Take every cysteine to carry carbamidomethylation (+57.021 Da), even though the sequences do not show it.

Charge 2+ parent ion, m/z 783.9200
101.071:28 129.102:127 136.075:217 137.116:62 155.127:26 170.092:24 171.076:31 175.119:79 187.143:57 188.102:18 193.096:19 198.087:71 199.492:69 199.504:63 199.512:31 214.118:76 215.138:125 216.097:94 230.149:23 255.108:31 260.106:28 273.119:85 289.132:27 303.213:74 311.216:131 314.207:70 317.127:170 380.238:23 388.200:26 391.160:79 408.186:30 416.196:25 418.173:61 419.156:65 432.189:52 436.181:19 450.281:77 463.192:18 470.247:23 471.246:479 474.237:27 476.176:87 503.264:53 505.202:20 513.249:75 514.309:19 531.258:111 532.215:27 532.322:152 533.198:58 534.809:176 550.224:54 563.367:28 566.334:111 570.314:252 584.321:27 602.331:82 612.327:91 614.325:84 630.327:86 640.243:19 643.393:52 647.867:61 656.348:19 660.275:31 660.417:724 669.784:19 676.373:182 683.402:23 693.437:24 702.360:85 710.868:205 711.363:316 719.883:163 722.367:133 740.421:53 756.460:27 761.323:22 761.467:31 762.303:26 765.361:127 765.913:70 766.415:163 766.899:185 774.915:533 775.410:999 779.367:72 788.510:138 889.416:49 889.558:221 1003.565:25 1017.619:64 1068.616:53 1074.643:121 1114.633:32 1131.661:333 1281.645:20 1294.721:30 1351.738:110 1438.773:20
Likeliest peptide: QSGYGGQTKPIFRK (0.99)
Mods: none; Chemical formula: C70H111N21O20; Theoretical neutral mass: 1565.8314 Da; Measured neutral mass: 1565.825 Da; Order taken from the database: none
Explained peaks: 101.071 [a1+]; 129.102 [y1-H2O+]; 136.075 [immonium Y]; 188.102 [a2+]; 198.087 [b2-H2O+]; 216.097 [b2+]; 230.149 [internal TK]; 255.108 [b3-H2O+]; 273.119 [b3+]; 303.213 [y2+]; 408.186 [a4+]; 418.173 [b4-H2O+]; 419.156 [b4-NH3+]; 436.181 [b4+]; 450.281 [y3+]; 476.176 [b5-NH3+]; 514.309 [internal PIFR]; 532.215 [b6-H2O+]; 533.198 [b6-NH3+]; 550.224 [b6+]; 563.367 [y4+]; 566.334 [y10++]; 643.393 [y5-NH3+]; 647.867 [y11++]; 660.275 [b7-H2O+]; 660.417 [y5+]; 676.373 [y12++]; 702.360 [b13-NH3++]; 710.868 [b13++]; 711.363 [b13++ 13C]; 761.323 [b8-H2O+]; 762.303 [b8-NH3+]; 774.915 [precursor-H2O++]; 775.410 [precursor-NH3++]; 788.510 [y6+]; 889.416 [b9-H2O+]; 889.558 [y7+]; 1017.619 [y8+]; 1074.643 [y9+]; 1114.633 [y10-NH3+]; 1131.661 [y10+]; 1294.721 [y11+]; 1351.738 [y12+]; 1438.773 [y13+]

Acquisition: The sample material stems from Homo sapiens. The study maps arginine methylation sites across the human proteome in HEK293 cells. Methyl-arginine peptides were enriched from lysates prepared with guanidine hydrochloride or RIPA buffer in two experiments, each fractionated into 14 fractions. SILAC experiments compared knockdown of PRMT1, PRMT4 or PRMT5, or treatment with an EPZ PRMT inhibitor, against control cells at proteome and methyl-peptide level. Sample details: strain: HEK293; material: cells; extract: total proteome; method: SILAC labelling; fraction: 01. The protease here was trypsin. Fragmentation by HCD.